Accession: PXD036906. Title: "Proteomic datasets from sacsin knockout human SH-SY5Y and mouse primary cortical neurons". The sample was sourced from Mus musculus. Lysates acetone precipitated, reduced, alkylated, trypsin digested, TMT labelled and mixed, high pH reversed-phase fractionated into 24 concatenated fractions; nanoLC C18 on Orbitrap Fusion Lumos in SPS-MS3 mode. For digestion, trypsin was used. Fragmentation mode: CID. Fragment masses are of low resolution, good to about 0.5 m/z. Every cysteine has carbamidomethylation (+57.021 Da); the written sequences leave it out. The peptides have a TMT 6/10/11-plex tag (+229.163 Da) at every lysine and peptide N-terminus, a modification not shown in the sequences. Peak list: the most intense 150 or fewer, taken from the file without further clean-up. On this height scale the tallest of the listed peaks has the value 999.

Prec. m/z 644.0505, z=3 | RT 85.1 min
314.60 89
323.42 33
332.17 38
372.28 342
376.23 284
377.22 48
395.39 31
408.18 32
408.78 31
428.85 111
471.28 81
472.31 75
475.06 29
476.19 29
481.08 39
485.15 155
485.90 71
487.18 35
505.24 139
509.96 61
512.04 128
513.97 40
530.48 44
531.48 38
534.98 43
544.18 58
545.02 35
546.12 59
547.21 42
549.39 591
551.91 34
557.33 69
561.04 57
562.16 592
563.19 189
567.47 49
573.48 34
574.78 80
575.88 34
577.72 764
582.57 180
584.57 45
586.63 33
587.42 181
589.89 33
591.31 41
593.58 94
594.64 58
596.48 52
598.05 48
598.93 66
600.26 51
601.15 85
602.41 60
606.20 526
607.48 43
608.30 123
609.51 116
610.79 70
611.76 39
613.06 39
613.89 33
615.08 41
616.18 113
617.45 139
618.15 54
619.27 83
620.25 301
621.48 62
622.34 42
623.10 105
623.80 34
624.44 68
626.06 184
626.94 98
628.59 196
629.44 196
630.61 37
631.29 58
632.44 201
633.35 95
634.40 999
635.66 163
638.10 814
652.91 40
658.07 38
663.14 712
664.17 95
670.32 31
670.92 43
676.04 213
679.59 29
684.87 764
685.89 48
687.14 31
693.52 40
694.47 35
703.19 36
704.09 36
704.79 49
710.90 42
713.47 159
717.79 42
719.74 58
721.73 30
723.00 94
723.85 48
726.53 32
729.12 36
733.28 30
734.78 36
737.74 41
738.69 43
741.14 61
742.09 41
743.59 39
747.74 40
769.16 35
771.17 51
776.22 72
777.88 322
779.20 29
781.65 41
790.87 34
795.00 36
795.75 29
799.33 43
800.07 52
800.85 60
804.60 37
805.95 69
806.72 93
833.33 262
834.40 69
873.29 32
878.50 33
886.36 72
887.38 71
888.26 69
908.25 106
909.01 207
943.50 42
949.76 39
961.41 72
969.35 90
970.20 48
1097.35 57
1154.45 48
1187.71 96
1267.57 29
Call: RLEDLIQGLTGEK
Conf.: high
PTMs: only the fixed ones | Formula: C79[13C]8H150N20[15N]2O26 | Precursor error: -0.2 ppm | Intensity explained: 50% | Bond coverage: 10 of 12 | Taxon: Mus musculus | Precursor neutral mass: 1929.130 Da | Stretches of unproven order: R1-E3
Labelled peaks:
376.23 → y1
505.24 → y2
562.16 → y3
663.14 → y4
833.33 → y6
961.41 → y7
1187.71 → y9
314.60 → b3^2
372.28 → b4^2
428.85 → b5^2
969.35 → b6
485.15 → b6^2
549.39 → b7^2
1154.45 → b8
577.72 → b8^2
1267.57 → b9
634.40 → b9^2
684.87 → b10^2
713.47 → b11^2
777.88 → b12^2
676.04 → b10-H2O^2
471.28 → a2
638.10 → p-H2O^3
377.22 → y1 13C
563.19 → y3 13C
664.17 → y4 13C
834.40 → y6 13C
970.20 → b6 13C